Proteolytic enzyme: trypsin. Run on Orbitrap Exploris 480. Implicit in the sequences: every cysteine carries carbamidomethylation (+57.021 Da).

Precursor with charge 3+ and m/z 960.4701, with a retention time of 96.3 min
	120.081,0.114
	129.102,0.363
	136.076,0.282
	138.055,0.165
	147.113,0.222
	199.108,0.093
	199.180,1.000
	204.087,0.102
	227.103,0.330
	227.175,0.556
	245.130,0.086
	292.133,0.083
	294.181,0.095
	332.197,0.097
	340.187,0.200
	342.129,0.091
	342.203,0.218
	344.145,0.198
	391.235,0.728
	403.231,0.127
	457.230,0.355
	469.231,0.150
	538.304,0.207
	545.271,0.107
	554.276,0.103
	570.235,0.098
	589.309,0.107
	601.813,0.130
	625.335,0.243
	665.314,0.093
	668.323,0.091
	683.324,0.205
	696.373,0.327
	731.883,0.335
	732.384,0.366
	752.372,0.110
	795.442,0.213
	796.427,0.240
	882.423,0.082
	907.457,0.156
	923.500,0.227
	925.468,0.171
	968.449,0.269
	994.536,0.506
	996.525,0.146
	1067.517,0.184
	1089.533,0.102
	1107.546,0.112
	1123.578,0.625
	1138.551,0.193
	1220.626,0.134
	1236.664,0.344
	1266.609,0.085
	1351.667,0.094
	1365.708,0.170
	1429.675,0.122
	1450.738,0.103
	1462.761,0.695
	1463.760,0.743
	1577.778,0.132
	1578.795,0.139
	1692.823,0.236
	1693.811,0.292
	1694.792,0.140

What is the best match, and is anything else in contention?
  KVGGGYGSTQATIMVYQAVSEYWANAK, high, 99%

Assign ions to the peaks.
147.113 (y1); 332.197 (y3); 403.231 (y4); 589.309 (y5); 752.372 (y6); 968.449 (y8); 1067.517 (y9); 1138.551 (y10); 1266.609 (y11); 1429.675 (y12); 1107.546 (b12); 554.276 (b12²⁺); 1220.626 (b13); 1351.667 (b14); 1450.738 (b15); 129.102 (y1-H2O); 545.271 (b6-NH3); 1089.533 (b12-H2O); 601.813 (b13-H2O²⁺); 136.076 (imm. Y)

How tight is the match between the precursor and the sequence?
Error in ppm: -2.6 (calculated m/z 960.4726).

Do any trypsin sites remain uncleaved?
Yes, 1: after K1.

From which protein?
NTR domain-containing protein (A0A8C4F0G1), residues 63 to 89.

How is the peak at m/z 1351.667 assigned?
m/z 1351.667 = b14; the first 14 residues (KVGGGYGSTQATIM), charge 1+.